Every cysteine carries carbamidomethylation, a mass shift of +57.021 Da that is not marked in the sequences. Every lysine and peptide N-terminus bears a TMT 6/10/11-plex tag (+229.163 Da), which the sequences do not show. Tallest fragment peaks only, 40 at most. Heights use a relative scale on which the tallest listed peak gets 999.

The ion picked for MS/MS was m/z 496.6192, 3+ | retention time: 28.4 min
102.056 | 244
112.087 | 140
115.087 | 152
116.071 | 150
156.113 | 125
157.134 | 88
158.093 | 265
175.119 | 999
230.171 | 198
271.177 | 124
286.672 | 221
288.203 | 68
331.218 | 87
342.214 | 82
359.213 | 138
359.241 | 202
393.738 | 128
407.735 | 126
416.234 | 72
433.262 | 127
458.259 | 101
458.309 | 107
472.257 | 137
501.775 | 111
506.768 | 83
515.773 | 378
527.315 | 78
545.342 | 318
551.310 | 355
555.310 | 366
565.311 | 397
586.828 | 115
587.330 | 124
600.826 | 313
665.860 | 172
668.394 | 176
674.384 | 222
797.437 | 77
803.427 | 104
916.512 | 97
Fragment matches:
  175.119 y1
  288.203 y2
  359.241 y3
  458.309 y4
  545.342 y5
  674.384 y6
  803.427 y7
  916.512 y8
  359.213 b1
  416.234 b2
  286.672 b3^2
  407.735 b5^2
  472.257 b6^2
  515.773 b7^2
  565.311 b8^2
  600.826 b9^2
  158.093 y1-NH3
  271.177 y2-NH3
  342.214 y3-NH3
  555.310 b3-NH3
  668.394 b4-NH3
  797.437 b5-NH3
  506.768 b7-H2O^2
  331.218 a1
  102.056 immonium E
  112.087 immonium R-NH3
  230.171 whole tag
Candidate: EGRLEESVALR
Estimated probability: 0.99
Competing matches: none found
Calculated monoisotopic mass: 1486.8306 Da; Precursor mass error: +3.4 ppm; Explained intensity: 76%; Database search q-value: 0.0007; Source protein: Protein phosphatase 3 catalytic subunit alpha (Ppp3ca, P63328); Organism: Mus musculus; Precursor neutral mass: 1486.836 Da

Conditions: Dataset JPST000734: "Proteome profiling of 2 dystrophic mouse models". Organism: Mus musculus. Experimental condition: strain: C57BL/6 background; material: tibialis anterior muscle; health: mixed: healthy and Duchenne muscular dystrophy models; time: 80 weeks of age; multiplexed genotypes: wild type, mdx, mdx52 (3 mice each); fraction: IEF fraction 60. The protease here was trypsin. Fragmentation: HCD; instrument: Q Exactive.